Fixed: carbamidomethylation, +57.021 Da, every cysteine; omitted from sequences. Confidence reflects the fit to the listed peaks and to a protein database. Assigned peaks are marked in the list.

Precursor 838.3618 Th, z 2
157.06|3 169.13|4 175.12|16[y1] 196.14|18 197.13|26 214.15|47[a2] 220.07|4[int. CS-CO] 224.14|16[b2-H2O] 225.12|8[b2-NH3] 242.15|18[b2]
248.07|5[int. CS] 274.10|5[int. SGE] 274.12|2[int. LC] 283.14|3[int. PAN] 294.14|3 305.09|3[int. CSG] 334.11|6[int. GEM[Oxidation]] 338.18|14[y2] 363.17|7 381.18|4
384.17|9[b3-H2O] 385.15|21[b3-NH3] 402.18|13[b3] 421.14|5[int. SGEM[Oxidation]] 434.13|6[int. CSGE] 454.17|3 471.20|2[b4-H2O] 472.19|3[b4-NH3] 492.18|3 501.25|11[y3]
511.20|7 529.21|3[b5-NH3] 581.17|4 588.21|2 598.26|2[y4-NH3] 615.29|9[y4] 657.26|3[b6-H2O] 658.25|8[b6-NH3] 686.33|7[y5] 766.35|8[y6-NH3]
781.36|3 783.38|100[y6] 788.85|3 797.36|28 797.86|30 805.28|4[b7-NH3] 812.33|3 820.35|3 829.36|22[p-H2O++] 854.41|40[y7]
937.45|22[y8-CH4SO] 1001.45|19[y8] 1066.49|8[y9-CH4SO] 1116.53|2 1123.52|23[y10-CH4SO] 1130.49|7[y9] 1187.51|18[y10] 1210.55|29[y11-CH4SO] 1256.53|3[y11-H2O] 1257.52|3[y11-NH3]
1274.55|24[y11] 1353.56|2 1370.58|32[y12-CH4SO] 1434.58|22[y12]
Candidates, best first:
1) QLCSGEM[Oxidation]APANYYR (confidence 99%)
PTMs: oxidation on M7
Elemental formula: C70H106N20O24S2
Matched intensity: 80%
Bond coverage: 12 of 13
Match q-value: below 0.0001
Source protein: Uncharacterized protein (EHI_059830, C4M342)
Taxon: Entamoeba histolytica
Order taken from the database: Q1-L2

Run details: The sample originates from Entamoeba histolytica HM-1:IMSS. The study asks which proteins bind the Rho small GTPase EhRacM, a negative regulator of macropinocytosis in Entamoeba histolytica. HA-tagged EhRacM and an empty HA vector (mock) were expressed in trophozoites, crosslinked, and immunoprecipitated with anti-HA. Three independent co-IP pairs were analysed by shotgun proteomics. Experimental condition: strain: HM-1:IMSS; material: trophozoites; genotype: empty vector (pEhEx-HA mock); treatment: DSP crosslinking; medium: BIS medium; extract: anti-HA co-immunoprecipitation eluate. Proteolysis was carried out with trypsin. The mass spectrometer used for acquisition was Orbitrap Fusion Lumos.